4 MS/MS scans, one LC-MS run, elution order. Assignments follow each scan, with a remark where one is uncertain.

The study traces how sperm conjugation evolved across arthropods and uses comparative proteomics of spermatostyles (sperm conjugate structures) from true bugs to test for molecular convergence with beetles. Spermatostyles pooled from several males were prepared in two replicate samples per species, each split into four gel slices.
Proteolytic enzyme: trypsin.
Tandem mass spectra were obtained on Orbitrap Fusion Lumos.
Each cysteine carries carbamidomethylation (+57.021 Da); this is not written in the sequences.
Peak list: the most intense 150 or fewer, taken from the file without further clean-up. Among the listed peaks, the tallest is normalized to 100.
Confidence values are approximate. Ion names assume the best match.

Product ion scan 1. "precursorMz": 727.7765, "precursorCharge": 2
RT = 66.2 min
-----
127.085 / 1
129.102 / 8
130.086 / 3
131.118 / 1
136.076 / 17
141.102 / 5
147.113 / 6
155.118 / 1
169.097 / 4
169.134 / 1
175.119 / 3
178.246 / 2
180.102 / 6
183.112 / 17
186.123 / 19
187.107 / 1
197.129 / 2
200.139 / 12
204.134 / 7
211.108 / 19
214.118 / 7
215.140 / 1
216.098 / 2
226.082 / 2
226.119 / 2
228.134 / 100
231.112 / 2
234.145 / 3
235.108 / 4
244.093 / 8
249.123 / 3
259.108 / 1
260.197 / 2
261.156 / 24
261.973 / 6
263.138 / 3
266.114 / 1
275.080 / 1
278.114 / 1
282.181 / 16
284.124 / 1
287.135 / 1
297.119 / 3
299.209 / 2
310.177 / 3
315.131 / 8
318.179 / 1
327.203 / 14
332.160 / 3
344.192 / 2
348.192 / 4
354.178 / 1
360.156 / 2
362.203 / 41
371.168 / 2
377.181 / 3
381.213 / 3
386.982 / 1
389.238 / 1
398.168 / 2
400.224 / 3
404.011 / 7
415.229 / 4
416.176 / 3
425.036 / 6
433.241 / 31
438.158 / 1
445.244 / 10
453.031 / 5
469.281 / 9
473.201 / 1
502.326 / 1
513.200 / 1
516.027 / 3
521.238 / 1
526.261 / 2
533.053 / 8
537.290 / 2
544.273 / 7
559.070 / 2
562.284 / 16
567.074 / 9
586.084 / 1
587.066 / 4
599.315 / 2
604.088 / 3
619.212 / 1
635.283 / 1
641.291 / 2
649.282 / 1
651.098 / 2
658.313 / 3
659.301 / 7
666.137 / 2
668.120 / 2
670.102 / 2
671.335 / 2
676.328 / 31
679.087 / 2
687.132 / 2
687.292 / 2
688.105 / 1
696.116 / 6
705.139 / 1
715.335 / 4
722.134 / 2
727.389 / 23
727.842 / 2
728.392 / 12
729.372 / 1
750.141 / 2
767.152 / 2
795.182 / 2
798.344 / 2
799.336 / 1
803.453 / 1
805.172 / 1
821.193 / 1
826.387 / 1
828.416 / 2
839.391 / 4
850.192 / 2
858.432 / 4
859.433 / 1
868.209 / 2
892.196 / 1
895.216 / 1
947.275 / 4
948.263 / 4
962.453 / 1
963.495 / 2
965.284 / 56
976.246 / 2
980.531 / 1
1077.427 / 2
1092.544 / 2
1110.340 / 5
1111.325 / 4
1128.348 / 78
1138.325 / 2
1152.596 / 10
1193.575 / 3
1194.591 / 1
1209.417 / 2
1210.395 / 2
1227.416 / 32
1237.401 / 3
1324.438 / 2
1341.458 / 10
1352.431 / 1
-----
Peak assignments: -
Candidates: no peptide assigned

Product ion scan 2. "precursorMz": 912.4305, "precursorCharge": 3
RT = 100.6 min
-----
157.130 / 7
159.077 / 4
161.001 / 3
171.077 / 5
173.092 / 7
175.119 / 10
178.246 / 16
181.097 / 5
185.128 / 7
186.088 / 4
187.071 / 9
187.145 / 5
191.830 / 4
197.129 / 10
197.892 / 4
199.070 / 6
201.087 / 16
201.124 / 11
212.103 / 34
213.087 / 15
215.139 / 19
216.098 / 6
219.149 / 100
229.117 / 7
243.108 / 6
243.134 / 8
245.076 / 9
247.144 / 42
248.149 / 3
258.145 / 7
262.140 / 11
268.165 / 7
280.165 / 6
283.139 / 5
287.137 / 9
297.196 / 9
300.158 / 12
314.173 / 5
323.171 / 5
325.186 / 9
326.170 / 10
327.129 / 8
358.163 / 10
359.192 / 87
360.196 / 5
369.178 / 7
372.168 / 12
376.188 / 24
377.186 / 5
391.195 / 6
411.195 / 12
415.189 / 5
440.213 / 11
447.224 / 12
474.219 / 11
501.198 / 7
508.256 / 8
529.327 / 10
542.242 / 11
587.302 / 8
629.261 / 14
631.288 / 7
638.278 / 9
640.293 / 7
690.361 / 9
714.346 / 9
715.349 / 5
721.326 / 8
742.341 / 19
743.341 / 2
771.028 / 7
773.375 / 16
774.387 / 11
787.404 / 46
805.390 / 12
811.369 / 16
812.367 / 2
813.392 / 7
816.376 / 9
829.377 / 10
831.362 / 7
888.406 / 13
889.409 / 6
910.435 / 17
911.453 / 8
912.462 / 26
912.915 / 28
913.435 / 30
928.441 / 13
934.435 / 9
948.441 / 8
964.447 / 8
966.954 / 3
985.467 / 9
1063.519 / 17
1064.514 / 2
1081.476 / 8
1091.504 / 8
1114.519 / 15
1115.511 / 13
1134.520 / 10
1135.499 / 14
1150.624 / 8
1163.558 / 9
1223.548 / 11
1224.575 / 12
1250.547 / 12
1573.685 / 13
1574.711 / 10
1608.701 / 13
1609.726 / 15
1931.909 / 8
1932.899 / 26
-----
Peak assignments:
m/z 262.14: y2+ +DK
m/z 359.19: y3+ +P
m/z 474.22: y4+ +D
m/z 587.30: y5+ +L
m/z 773.38: y6+ +W
m/z 888.41: y7+ +D
m/z 1163.56: y9+ +KF
m/z 1931.91: y16+
m/z 247.14: b2+ +FV
m/z 376.19: b3+ +E
m/z 447.22: b4+ +A
m/z 219.15: a2+
m/z 314.17: internal EAI
m/z 325.19: internal PNI
m/z 326.17: internal LDP
m/z 327.13: internal DPN
m/z 358.16: internal IED
m/z 391.20: internal KFD
m/z 440.21: internal DPNI
m/z 640.29: internal PNIDAE
m/z 248.15: b2+ isotope
m/z 360.20: y3+ isotope
m/z 889.41: y7+ isotope
Candidates:
1. FVEAIEDPNIDAEEKFDWLDPDK (confident)
Modifications: none
Matched intensity: 31%
Likely also present: AYHEQLSVGEITNACFEPANQMVK, 3+, precursor 912.76. Ions: b3+ 372.17, y6+ 690.36, b7+ 829.38, b9+ 985.47, y9+ 1063.52, b10+ 1114.52, y10+ 1223.55

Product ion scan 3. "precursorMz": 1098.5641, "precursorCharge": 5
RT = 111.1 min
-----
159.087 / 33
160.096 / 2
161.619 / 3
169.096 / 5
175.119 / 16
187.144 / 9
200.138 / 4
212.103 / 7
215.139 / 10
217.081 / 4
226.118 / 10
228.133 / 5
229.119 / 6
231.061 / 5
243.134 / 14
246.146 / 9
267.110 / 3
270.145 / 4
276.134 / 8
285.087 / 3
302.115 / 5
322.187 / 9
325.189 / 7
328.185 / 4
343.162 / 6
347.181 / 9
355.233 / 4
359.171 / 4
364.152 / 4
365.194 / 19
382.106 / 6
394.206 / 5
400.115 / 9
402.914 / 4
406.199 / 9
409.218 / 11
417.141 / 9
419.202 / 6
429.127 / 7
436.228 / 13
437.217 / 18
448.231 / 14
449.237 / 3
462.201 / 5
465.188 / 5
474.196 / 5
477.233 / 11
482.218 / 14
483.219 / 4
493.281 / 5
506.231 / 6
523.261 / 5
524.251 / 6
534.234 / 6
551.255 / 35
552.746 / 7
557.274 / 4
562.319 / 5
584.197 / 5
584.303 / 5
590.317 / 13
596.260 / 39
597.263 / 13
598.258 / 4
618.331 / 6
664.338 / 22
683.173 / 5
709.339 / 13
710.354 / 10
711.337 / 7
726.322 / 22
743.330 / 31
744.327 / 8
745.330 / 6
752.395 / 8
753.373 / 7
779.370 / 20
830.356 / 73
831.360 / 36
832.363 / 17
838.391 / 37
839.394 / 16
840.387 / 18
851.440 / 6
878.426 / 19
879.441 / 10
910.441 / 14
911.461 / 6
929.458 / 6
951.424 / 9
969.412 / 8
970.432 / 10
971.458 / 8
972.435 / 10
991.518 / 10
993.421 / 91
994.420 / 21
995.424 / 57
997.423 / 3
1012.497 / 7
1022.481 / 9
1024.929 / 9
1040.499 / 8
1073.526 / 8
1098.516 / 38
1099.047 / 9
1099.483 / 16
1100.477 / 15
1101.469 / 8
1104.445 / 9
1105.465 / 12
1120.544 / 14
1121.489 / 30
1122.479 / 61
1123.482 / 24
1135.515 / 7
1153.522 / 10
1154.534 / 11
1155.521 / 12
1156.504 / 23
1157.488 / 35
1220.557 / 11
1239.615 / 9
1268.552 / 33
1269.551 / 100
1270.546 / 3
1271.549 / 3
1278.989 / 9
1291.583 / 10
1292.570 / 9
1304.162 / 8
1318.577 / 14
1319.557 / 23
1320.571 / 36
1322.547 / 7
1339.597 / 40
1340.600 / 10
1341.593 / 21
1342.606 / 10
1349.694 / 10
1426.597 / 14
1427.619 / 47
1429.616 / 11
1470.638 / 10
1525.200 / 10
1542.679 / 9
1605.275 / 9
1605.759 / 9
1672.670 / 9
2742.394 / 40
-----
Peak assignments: -
Candidates: no confident match
A peptide near this m/z would explain some peaks: NIHACLEMEGYWDDESAFQYSFNCFR, 3+, precursor 1097.12. Ions: y1+ 175.12, b2+ 228.13, y2+ 322.19, b3+ 365.19, b4+ 436.23, y3+ 482.22, b5+ 596.26, y5+ 743.33, y6+ 830.36, b7+ 838.39, y7+ 993.42, y8+ 1121.49, y9+ 1268.55, y10+ 1339.60

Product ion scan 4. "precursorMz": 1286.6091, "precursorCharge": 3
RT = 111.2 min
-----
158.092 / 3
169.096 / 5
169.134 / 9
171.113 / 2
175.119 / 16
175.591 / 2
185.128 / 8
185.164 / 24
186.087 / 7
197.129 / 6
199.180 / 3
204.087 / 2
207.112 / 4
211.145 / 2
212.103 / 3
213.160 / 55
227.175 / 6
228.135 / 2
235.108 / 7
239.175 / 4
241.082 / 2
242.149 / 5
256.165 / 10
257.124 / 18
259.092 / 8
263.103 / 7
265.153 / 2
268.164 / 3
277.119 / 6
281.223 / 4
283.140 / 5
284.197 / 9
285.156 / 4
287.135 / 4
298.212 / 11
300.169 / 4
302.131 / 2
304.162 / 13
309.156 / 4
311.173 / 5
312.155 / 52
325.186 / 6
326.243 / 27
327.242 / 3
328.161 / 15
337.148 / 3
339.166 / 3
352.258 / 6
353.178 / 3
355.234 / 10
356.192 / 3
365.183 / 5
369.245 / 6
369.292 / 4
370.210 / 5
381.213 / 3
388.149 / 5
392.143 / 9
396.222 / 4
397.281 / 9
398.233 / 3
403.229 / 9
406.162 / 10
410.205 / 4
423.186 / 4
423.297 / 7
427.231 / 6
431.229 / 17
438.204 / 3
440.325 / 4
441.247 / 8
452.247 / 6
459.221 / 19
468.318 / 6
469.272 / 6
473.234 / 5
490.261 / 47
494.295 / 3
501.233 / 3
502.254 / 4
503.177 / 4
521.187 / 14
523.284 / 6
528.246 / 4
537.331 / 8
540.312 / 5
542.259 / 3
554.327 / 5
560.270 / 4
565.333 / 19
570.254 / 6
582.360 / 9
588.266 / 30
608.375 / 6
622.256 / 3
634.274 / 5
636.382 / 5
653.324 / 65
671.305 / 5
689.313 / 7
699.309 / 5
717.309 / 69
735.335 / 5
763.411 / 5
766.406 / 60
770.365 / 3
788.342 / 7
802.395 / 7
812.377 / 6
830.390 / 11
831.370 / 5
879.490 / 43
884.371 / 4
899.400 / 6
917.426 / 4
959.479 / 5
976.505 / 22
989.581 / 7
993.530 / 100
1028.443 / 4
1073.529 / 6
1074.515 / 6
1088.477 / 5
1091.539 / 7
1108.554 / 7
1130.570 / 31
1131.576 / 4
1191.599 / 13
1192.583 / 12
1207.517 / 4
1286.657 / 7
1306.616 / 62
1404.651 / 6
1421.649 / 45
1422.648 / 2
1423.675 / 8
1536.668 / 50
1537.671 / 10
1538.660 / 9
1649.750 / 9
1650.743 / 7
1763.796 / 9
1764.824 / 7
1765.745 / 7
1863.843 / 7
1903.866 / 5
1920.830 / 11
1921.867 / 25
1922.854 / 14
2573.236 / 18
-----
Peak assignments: -
Candidates: unknown